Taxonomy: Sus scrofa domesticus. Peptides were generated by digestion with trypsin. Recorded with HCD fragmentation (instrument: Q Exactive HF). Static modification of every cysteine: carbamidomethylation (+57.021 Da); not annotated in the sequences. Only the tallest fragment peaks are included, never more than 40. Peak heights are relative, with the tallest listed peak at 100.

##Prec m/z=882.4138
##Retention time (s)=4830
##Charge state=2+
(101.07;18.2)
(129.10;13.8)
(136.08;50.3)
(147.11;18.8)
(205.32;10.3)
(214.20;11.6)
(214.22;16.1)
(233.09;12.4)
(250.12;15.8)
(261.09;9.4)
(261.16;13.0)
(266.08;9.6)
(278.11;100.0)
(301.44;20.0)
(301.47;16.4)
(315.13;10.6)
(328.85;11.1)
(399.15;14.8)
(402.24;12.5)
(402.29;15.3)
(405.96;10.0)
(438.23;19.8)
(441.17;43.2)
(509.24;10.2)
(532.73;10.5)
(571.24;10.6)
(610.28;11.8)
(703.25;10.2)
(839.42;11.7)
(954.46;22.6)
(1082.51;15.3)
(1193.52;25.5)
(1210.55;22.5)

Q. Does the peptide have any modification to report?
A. Negative.

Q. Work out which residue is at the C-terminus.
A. K (lysine).

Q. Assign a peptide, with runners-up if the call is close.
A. YNYIQQDTKGDYQK, probability 99%

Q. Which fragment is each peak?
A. 101.07 (immonium Q), 129.10 (y1-H2O), 136.08 (immonium Y), 147.11 (y1), 250.12 (a2), 261.09 (b2-NH3), 278.11 (b2), 438.23 (y3), 441.17 (b3), 610.28 (y5), 839.42 (y7), 954.46 (y8), 1082.51 (y9), 1193.52 (y10-NH3), 1210.55 (y10)

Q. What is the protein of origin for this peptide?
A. Annexin A2 (ANXA2, P19620), residues 316 to 329.

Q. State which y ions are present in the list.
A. y1, y3, y5, y7, y8, y9 and y10.

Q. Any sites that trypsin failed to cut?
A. Missed cleavages: 1; C-terminal to K9.

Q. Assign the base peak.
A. m/z: 278.11 | Ion: b2 | Description: the first 2 residues (YN), charge 1+